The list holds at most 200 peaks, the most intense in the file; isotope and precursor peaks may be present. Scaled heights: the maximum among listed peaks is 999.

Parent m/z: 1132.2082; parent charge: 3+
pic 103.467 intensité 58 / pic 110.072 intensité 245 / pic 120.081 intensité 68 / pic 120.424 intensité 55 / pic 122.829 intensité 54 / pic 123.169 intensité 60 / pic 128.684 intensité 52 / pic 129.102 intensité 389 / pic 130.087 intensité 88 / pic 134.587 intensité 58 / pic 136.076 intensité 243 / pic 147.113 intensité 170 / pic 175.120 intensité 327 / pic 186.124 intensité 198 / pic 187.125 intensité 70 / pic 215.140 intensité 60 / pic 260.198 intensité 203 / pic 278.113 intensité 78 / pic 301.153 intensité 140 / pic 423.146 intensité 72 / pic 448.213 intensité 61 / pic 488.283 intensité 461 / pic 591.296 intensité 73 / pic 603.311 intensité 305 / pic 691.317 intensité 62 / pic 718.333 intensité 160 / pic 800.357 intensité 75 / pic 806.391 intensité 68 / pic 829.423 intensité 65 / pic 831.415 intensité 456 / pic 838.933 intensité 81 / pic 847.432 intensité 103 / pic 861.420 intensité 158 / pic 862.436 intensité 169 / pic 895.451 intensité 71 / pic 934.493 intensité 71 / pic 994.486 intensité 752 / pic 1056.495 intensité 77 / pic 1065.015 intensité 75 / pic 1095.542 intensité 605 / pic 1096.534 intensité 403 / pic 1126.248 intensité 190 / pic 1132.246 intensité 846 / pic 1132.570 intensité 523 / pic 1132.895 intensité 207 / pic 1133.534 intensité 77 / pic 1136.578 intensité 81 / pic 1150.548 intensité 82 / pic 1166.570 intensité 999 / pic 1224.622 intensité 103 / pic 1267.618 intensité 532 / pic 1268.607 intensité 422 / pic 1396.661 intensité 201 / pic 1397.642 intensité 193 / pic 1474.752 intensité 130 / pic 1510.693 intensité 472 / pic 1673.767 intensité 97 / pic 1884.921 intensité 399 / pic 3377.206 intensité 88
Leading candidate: GKDFFTLHEKFEELYNETATYIDDLAER [secure]
Modifications: none
Formula: C154H224N36O51
Calculated mass: 3393.6041 Da
Error: -0.4 ppm
Matched intensity: 55%
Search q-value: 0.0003
Source protein: General stress protein 20U (dps, P80879)
Position in protein: 32-59
Taxon: Bacillus subtilis
Observed mass: 3393.603 Da
Fragment assignments:
ion	m/z
y1+	175.120
y4+	488.283
y5+	603.311
y6+	718.333
y7+	831.415
y8+	994.486
y9+	1095.542
y10+	1166.570
y11+	1267.618
y12+	1396.661
y13+	1510.693
y14+	1673.767
b2+	186.124
b3+	301.153
b15+	1884.921
b19++	1150.548
int TL	215.140
int YN	278.113
imm(H)	110.072
imm(F)	120.081
imm(Y)	136.076
b2+ iso1	187.125

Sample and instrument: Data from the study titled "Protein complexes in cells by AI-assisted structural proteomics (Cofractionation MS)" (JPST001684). The sample was obtained from Bacillus subtilis subsp. subtilis str. 168. Conditions of this sample: strain: 168. Digestion: trypsin. The peptides were measured on Q Exactive.